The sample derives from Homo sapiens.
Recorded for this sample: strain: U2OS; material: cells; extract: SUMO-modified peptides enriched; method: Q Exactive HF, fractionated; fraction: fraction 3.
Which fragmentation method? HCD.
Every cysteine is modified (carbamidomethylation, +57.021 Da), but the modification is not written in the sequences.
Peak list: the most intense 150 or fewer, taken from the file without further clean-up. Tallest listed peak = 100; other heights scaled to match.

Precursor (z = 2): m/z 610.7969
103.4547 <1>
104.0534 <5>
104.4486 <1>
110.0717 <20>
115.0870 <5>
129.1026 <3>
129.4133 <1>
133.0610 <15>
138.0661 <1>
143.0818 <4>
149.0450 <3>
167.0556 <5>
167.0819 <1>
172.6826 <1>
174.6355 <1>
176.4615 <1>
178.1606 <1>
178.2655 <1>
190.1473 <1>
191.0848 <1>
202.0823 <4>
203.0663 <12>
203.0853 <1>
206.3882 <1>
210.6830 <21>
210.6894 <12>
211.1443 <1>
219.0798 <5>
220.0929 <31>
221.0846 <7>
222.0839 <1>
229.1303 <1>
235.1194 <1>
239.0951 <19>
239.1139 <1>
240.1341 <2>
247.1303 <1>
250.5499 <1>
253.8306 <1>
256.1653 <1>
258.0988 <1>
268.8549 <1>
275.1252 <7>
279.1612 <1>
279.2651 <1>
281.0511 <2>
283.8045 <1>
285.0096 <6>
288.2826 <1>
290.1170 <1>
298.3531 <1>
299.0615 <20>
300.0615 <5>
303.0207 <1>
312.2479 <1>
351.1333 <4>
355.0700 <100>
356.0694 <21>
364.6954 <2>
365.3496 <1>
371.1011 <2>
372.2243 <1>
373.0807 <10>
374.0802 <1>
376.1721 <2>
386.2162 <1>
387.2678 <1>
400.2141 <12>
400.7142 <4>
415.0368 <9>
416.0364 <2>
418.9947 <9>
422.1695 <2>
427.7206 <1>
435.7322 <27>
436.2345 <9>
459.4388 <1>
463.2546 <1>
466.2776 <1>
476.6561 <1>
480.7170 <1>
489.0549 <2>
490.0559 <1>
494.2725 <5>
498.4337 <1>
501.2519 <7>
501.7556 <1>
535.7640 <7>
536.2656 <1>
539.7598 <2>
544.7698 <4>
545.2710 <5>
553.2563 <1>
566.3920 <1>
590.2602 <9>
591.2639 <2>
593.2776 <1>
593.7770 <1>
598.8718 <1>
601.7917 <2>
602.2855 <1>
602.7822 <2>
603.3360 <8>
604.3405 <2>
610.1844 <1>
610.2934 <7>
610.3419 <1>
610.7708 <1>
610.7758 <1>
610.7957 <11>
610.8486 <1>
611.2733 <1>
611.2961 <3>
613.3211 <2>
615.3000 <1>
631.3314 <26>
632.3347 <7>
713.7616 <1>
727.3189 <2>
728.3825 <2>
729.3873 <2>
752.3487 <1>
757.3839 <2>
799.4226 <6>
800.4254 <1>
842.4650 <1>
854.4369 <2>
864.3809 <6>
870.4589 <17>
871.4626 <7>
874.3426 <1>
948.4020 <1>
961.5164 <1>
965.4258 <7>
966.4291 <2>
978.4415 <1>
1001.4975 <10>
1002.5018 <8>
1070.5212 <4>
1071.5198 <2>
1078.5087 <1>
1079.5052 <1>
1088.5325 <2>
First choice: AALTHHPAAMSN (99%)
Mods: none | Molecular formula: C51H81N17O16S | Calculated monoisotopic mass: 1219.5768 Da | Error: +2.0 ppm | Explained intensity: 53% | Precursor neutral mass: 1219.579 Da
Identified fragments:
- 104.0534: immonium M
- 110.0717: immonium H
- 115.0870: a2
- 133.0610: y1
- 143.0818: b2
- 191.0848: internal MS-CO
- 202.0823: y2-H2O
- 203.0663: y2-NH3
- 203.0853: internal AM
- 219.0798: internal MS
- 220.0929: y2
- 235.1194: internal HP
- 239.1139: internal TH
- 240.1341: internal PAA
- 247.1303: internal HH-CO
- 256.1653: b3
- 275.1252: internal HH
- 290.1170: internal AMS
- 351.1333: y3
- 364.6954: b7(2+)
- 376.1721: internal THH
- 400.2141: b8(2+)
- 400.7142: b8(2+) iso1
- 422.1695: y4
- 435.7322: b9(2+)
- 436.2345: b9(2+) iso1
- 466.2776: a5
- 494.2725: b5
- 501.2519: b10(2+)
- 501.7556: b10(2+) iso1
- 535.7640: b11-H2O(2+)
- 536.2656: b11-H2O(2+) iso1
- 539.7598: y10(2+)
- 544.7698: b11(2+)
- 545.2710: b11(2+) iso1
- 590.2602: y6
- 591.2639: y6 iso1
- 601.7917: prec-H2O(2+)
- 602.2855: prec-NH3(2+)
- 603.3360: a6
- 604.3405: a6 iso1
- 610.7957: prec(2+)
- 611.2961: prec(2+) iso1
- 613.3211: b6-H2O
- 631.3314: b6
- 632.3347: b6 iso1
- 727.3189: y7
- 728.3825: b7
- 729.3873: b7 iso1
- 799.4226: b8
- 800.4254: b8 iso1
- 842.4650: a9
- 864.3809: y8
- 870.4589: b9
- 871.4626: b9 iso1
- 948.4020: y9-NH3
- 965.4258: y9
- 966.4291: y9 iso1
- 1001.4975: b10
- 1002.5018: b10 iso1
- 1070.5212: b11-H2O
- 1071.5198: b11-H2O iso1
- 1078.5087: y10
- 1079.5052: y10 iso1
- 1088.5325: b11
Likely interfering peptide: RPDHSGGSPSPPTSEPAR, 3+, precursor 611.30. Ions: b5 593.2776, y7 757.3839, y8 854.4369, b10 978.4415